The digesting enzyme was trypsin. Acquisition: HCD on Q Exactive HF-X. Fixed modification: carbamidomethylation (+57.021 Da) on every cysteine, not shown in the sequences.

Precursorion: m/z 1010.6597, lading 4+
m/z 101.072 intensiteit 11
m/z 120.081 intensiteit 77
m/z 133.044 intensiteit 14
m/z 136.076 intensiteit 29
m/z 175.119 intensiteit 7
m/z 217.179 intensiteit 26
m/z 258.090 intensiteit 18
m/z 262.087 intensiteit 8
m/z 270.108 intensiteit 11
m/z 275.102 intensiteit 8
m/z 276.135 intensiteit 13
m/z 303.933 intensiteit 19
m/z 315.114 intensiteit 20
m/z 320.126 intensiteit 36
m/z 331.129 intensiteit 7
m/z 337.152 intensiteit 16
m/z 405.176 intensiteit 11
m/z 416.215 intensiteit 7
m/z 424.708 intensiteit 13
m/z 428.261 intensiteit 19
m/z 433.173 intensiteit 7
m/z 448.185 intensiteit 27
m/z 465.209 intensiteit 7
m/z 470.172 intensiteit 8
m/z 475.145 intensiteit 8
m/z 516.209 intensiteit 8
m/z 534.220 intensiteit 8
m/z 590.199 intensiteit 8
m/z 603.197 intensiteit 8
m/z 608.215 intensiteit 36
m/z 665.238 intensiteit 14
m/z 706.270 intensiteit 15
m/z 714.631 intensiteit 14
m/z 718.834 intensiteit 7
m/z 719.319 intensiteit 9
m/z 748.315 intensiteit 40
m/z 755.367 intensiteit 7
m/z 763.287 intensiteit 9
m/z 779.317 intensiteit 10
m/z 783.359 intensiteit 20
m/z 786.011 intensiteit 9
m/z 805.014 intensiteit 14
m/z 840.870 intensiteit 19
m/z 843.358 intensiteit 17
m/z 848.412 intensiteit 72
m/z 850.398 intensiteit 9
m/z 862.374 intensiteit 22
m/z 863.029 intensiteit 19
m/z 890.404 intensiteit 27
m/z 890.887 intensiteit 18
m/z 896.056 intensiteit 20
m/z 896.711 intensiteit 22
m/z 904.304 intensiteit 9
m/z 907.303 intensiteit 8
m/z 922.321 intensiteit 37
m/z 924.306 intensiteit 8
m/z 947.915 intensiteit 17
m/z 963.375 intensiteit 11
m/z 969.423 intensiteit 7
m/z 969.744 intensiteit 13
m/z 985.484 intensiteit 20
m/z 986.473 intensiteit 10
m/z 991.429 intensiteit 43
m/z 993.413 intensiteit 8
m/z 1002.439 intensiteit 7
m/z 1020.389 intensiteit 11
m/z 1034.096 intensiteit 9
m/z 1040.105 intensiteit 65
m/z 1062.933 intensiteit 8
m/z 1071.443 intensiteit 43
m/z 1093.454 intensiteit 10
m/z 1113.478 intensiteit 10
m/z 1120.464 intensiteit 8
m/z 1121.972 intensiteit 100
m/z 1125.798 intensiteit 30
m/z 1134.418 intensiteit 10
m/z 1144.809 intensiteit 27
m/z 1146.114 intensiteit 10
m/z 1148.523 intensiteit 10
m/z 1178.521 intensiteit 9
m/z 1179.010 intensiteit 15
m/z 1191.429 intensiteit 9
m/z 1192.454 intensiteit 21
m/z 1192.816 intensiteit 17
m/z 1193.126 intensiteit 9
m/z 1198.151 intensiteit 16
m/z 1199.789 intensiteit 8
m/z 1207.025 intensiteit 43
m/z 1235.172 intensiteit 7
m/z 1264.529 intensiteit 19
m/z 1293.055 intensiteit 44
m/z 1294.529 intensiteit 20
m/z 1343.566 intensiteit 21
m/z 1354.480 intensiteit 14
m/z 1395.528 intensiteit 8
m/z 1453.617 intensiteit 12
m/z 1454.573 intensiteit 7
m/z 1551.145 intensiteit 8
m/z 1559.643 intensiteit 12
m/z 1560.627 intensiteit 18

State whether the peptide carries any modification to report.
Yes, it carries deamidation on N15.

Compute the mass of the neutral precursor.
4038.610 Da, obtained as 4 × (m/z − 1.00728).

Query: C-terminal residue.
R, that is, arginine.

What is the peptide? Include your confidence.
DGFQCGPCPDGYTGN[Deamidated]GITCSDVDECKYHPCYPGVR [98%]

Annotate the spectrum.
- 101.072: imm(Q)
- 120.081: imm(F)
- 133.044: imm(C(cam))
- 136.076: imm(Y)
- 175.119: y(1)
- 258.090: int. PC
- 262.087: int. TC
- 270.108: int. PDG
- 276.135: int. FQ
- 315.114: int. CGP
- 320.126: b(3)
- 331.129: int. TGN[Deamidated]G
- 424.708: y(7)^2
- 428.261: y(4)
- 433.173: int. PDGY
- 448.185: b(4)
- 470.172: int. PCPD
- 475.145: int. CGPC
- 534.220: int. PDGYT
- 590.199: b(5)-H2O
- 608.215: b(5)
- 665.238: b(6)
- 714.631: y(17)^3
- 718.834: y(11)^2
- 748.315: y(18)^3
- 783.359: y(12)^2
- 786.011: y(19)^3
- 805.014: y(20)^3
- 840.870: y(13)^2
- 843.358: y(21)^3
- 848.412: y(7)
- 862.374: y(22)^3
- 890.404: y(14)^2
- 896.056: y(23)^3
- 904.304: b(8)-H2O
- 922.321: b(8)
- 947.915: y(15)^2
- 969.423: y(25)^3
- 985.484: y(8)
- 991.429: y(16)^2
- 1040.105: y(27)^3
- 1062.933: y(17)-NH3^2
- 1071.443: y(17)^2
- 1093.454: y(28)^3
- 1113.478: y(18)-NH3^2
- 1121.972: y(18)^2
- 1125.798: y(29)^3
- 1134.418: b(10)
- 1144.809: y(30)^3
- 1148.523: y(9)
- 1178.521: y(19)^2
- 1191.429: b(11)
- 1198.151: y(31)^3
- 1207.025: y(20)^2
- 1264.529: y(21)^2
- 1293.055: y(22)^2
- 1343.566: y(23)^2
- 1354.480: b(12)
- 1453.617: y(25)^2
- 1551.145: y(27)-NH3^2
- 1559.643: y(27)^2

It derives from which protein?
Thrombospondin-4 (Thbs4, Q9Z1T2), residues 308 to 342.

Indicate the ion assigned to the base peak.
The peak at m/z 1121.972 is assigned to y(18)^2, which represents the last 18 residues (TCSDVDECKYHPCYPGVR), charge 2+.